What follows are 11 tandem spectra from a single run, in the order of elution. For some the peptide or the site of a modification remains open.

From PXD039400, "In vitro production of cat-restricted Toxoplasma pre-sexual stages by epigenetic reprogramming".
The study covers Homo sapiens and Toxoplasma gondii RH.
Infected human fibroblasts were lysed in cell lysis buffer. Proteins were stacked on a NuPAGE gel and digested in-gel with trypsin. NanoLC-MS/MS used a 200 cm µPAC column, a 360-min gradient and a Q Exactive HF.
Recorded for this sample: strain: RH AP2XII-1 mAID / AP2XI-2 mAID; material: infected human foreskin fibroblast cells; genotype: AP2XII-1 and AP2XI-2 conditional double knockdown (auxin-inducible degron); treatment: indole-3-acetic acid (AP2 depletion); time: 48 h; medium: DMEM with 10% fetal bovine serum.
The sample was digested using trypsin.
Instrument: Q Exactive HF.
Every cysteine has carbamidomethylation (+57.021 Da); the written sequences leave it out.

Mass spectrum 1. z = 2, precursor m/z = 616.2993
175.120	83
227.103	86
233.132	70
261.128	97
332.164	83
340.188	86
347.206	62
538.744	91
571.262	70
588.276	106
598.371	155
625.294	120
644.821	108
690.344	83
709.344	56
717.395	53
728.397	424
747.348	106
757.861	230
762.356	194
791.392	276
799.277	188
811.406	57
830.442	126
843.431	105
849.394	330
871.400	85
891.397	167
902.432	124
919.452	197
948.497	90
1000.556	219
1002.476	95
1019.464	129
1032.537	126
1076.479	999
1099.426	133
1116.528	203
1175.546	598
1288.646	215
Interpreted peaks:
ion	m/z
y7	849.39
y10 +PGI	1116.53
y9-NH3	1002.48
Candidates:
* DPGIPNSCPFK (prob. 45%)
* PRSGSEEQWR (prob. 15%)
Neutral mass: 1230.584 Da
Probable co-eluting peptide: M[+15.9949]LAPEIVGQEHYDTAR [z=3] - y1 175.12, b2 261.13, b3 332.16, y3 347.21, y5 625.29, y6 762.36, y7 891.40, y9 1076.48, y10 1175.55

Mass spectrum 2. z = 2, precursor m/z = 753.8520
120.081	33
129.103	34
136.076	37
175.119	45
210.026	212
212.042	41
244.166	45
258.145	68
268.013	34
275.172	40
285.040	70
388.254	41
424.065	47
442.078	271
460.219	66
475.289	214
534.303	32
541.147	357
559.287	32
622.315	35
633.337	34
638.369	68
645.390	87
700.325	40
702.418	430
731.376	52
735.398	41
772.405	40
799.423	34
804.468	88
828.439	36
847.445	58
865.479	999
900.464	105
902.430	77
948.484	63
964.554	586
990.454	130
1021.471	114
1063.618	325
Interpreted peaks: none made
Candidates: none found
Neutral mass: 1505.689 Da

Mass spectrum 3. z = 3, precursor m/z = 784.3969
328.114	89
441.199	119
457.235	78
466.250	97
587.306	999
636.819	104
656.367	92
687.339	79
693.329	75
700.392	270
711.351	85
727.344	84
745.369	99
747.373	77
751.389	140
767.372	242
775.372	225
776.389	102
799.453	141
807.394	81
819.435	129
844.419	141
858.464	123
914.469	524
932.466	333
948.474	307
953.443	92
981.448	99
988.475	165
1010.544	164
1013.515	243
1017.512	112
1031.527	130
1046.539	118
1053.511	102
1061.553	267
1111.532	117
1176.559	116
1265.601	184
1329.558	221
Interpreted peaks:
ion	m/z
y5	587.31
y6 +I	700.39
y7 +V	799.45
y8 +D	914.47
y13(2+)	745.37
y12-NH3(2+)	693.33
b9-NH3	932.47
b10-NH3	1031.53
b12-H2O(2+)	636.82
PDD internal	328.11
IPDD internal	441.20
Candidates:
* QQLIAHNGSVQNM[+15.9949]DVIPDDLK (prob. 90%)
Matched intensity: 41%; Source protein: Ribonucleoside-diphosphate reductase (BN1205_013310, B9PYC5); Neutral mass: 2350.169 Da; Order taken from the database: Q1-G8, S9-M13, P17-K21

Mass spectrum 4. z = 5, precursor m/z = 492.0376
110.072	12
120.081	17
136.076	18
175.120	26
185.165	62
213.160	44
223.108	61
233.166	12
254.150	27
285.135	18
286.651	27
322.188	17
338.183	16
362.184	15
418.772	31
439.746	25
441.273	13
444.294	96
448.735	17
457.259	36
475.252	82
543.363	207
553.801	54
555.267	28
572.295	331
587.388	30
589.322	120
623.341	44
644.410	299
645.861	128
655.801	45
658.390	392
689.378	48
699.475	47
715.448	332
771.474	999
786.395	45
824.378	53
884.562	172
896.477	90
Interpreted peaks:
ion	m/z
y1 +R	175.12
y2 +Y	338.18
y4 +PH	572.30
y4(2+)	286.65
y7 +PNI	896.48
y4-NH3	555.27
a2	223.11
immonium H	110.07
immonium F	120.08
immonium Y	136.08
Candidates:
* SYCGHGIGELFHTTPNIPHYR (prob. 60%)
Neutral mass: 2455.152 Da
Probable co-eluting peptide: VLLDVGIVR [z=2] - b2 213.16, b4 441.27, y4 444.29, y5 543.36, y6 658.39, y7 771.47, y8 884.56

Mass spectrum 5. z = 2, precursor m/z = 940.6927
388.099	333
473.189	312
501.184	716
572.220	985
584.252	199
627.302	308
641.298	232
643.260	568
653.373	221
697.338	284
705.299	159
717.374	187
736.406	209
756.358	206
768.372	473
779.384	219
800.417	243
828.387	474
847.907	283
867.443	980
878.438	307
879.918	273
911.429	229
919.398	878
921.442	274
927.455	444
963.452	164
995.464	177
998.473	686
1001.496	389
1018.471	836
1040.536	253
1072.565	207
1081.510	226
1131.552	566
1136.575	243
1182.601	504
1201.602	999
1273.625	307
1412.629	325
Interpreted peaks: none made
Candidates: none found
Neutral mass: 1879.371 Da

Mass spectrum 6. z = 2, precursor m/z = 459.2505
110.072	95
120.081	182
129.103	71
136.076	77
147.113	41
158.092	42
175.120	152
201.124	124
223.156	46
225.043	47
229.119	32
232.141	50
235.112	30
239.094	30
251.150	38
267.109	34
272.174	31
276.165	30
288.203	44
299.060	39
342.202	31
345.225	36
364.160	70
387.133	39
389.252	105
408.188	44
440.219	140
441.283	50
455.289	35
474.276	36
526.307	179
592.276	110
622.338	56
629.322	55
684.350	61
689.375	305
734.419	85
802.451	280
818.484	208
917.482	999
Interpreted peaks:
ion	m/z
y1 +R	175.12
y5	689.38
y6 +I	802.45
b2 +DI	229.12
b3 +I	342.20
b4 +L	455.29
y1-NH3	158.09
a2	201.12
prec	917.48
Candidates:
* DIILQCR (prob. 70%)
Neutral mass: 916.486 Da

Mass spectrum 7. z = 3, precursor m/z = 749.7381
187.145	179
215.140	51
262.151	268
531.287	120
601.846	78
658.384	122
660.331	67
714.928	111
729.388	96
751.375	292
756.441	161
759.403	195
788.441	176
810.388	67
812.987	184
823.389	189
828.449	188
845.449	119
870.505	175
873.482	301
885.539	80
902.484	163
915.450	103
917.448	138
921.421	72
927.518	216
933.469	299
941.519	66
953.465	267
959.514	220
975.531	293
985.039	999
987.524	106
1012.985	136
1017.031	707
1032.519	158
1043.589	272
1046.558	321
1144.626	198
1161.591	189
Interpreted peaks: none made
Candidates: unassigned
Neutral mass: 2246.192 Da

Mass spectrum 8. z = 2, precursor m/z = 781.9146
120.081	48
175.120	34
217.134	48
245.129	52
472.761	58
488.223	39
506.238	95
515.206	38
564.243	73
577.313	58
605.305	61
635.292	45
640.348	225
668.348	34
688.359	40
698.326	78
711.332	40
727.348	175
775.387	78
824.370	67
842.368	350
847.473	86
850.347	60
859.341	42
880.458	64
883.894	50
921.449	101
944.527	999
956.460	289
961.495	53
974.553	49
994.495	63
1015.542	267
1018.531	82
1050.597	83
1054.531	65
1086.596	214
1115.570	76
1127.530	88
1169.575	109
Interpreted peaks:
ion	m/z
y1 +R	175.12
y7	847.47
y8 +P	944.53
y8(2+)	472.76
y9 +A	1015.54
y10 +A	1086.60
immonium F	120.08
Candidates:
* LSFEAAPPSVEFLR (prob. 75%)
Neutral mass: 1561.815 Da

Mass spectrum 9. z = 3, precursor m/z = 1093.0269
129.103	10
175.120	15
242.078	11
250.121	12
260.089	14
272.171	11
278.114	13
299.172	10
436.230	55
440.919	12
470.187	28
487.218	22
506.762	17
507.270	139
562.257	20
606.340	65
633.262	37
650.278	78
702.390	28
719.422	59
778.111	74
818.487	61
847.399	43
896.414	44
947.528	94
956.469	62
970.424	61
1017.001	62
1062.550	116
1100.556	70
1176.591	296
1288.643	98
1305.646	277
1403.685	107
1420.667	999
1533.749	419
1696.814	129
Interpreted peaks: none made
Candidates: none found
Neutral mass: 3276.059 Da

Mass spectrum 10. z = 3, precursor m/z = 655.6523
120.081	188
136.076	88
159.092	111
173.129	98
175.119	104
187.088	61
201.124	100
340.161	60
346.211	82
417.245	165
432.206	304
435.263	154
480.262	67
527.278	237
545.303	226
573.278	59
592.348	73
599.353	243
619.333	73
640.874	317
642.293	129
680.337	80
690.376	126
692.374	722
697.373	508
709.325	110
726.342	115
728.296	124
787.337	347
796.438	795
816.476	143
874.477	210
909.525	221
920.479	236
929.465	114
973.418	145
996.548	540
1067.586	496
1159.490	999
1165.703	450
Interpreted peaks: none made
Candidates: no peptide assigned
Neutral mass: 1963.935 Da

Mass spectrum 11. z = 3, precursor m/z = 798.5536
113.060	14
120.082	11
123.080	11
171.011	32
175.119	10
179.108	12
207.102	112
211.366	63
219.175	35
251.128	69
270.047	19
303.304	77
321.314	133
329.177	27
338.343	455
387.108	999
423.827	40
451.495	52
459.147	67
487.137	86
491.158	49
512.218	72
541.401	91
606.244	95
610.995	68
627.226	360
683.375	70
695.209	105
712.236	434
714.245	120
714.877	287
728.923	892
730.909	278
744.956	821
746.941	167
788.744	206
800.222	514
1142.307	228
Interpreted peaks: none made
Candidates: not identified
Neutral mass: 2392.639 Da